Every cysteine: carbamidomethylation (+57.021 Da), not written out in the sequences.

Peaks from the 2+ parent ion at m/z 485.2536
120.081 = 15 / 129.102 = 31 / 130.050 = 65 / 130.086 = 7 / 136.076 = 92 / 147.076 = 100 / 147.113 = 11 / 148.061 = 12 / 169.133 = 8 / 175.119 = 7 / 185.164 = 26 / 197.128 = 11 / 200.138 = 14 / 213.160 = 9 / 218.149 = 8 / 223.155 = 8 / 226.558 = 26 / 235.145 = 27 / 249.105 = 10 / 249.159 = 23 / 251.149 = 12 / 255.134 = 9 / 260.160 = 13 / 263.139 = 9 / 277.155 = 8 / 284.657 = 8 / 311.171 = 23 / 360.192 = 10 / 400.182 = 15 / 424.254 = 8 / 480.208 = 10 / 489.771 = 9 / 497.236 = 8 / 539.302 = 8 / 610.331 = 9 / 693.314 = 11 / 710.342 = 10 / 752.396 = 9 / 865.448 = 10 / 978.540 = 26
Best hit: LGDNPVNIQ
Estimated probability: 99%
Alternatives: none
PTMs: none | Calculated mass: 968.4927 Da | Intensity explained: 36% | Cleavages seen: 4 of 8 | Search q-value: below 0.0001 | Source protein: Rubrerythrin (Ferpe_0520, H9UAW5) | Position in protein: 63-71 | Protein's organism: Fervidobacterium pennivorans | Measured neutral mass: 968.493 Da | Termini: one end was not made by the enzyme | Order not shown by the fragments: L1-N4, V6-N7
Assigned peaks:
m/z 130.050: y(1)-NH3
m/z 147.076: y(1)
m/z 260.160: y(2)
m/z 311.171: int. NPV
m/z 400.182: b(4)
m/z 424.254: int. PVNI
m/z 480.208: b(5)-NH3
m/z 497.236: b(5)
m/z 693.314: b(7)-NH3
m/z 710.342: b(7)

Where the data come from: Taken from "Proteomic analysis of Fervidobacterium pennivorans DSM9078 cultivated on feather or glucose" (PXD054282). Origin (species): Fervidobacterium pennivorans DSM 9078. Conditions of this sample: strain: DSM 9078; genome: CP003260. Proteolytic enzyme: trypsin. Tandem mass spectra were obtained on Orbitrap Exploris 480.